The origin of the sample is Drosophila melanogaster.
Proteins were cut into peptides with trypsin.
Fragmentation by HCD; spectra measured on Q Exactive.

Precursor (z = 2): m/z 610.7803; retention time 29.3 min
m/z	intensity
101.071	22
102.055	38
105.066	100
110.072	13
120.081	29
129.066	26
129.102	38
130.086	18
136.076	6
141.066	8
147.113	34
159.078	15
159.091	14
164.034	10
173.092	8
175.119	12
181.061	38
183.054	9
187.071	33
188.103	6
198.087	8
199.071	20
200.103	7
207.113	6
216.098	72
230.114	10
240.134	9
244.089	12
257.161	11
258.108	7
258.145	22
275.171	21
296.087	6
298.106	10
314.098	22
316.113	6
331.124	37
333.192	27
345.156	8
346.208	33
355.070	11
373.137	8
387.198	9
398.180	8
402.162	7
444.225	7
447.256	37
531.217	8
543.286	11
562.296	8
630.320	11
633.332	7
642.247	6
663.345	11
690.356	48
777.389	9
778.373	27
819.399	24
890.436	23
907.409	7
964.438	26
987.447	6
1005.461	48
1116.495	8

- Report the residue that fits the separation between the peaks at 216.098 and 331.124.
  Measured gap 115.026 versus residue mass 115.027: a match to aspartate (D).

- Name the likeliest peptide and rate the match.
  SQDAEGWTAQK
Estimated probability: 0.99

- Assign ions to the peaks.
  imm(Q) (101.07) | imm(E) (102.06) | y1-H2O (129.10) | y1-NH3 (130.09) | y1 (147.11) | imm(W) (159.09) | internal TA (173.09) | internal DA (187.07) | a2 (188.10) | b2-H2O (198.09) | b2-NH3 (199.07) | internal AQ (200.10) | b2 (216.10) | y2-H2O (257.16) | internal AEG (258.11) | y2-NH3 (258.15) | y2 (275.17) | b3-NH3 (314.10) | internal DAE (316.11) | b3 (331.12) | internal GWT (345.16) | y3 (346.21) | internal DAEG (373.14) | b4 (402.16) | y4 (447.26) | y5 (633.33) | y6 (690.36) | y7 (819.40) | y8 (890.44) | y9-H2O (987.45) | y9 (1005.46) | y10-NH3 (1116.50)

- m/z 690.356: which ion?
  For m/z 690.356, the assignment is y6: the last 6 residues (GWTAQK), charge 1+.

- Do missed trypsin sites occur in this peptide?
  It has none.

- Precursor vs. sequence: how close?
  Using the theoretical m/z of 610.7807, one obtains an error of -0.7 ppm.